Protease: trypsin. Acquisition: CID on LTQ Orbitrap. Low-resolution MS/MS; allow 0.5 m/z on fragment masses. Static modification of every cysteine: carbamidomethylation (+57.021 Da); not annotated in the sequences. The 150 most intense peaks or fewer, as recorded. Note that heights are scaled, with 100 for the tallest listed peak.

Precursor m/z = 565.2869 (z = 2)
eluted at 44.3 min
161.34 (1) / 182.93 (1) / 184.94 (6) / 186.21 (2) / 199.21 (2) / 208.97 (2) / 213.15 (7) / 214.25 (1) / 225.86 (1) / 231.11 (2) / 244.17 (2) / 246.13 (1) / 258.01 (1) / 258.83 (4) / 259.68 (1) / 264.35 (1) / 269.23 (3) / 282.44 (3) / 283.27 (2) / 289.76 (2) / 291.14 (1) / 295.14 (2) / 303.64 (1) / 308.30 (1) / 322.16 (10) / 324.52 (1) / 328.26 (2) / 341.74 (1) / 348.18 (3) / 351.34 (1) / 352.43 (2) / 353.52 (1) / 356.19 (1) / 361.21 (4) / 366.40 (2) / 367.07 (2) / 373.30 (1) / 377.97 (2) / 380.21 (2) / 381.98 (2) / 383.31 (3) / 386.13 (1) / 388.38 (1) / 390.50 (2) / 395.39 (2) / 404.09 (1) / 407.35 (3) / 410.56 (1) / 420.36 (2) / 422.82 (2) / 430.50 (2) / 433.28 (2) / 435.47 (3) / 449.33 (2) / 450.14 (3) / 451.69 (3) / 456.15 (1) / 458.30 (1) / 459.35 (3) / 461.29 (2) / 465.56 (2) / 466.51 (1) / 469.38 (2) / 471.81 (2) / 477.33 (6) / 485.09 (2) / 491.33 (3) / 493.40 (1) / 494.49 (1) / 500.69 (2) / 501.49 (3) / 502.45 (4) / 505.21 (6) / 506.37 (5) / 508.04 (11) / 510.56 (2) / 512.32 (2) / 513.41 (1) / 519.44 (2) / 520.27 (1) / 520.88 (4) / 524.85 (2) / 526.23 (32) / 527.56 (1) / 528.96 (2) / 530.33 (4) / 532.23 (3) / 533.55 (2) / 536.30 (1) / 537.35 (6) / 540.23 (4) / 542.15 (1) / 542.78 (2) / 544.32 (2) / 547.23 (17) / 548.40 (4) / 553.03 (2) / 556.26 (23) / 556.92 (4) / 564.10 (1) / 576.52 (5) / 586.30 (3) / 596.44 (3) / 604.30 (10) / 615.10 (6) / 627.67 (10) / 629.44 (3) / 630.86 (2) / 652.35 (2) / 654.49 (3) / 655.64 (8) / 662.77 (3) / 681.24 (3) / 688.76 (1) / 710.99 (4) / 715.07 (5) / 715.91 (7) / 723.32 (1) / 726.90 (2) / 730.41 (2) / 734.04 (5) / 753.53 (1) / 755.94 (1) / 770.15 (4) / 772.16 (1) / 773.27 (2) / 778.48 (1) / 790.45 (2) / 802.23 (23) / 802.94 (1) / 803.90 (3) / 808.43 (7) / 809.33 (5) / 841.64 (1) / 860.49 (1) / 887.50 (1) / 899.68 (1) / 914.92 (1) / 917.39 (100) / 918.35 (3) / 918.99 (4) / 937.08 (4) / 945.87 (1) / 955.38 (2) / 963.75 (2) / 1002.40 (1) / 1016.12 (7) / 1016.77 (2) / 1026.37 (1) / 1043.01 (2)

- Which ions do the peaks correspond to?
  322.16 y2 +FR; 469.38 y3 +F; 526.23 y4 +G; 802.23 y6 +FE; 917.39 y7 +D; 213.15 b2 +IV; 604.30 b5 +DFE; 808.43 b7 +GF; 955.38 b8 +F; 586.30 b5-H2O; 556.26 prec-H2O++; 918.35 y7 isotope

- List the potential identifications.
  IVDFEGFFR
Estimated confidence: 99%

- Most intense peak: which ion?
  m/z: 917.39 | Ion: y7 | Description: the last 7 residues (DFEGFFR), charge 1+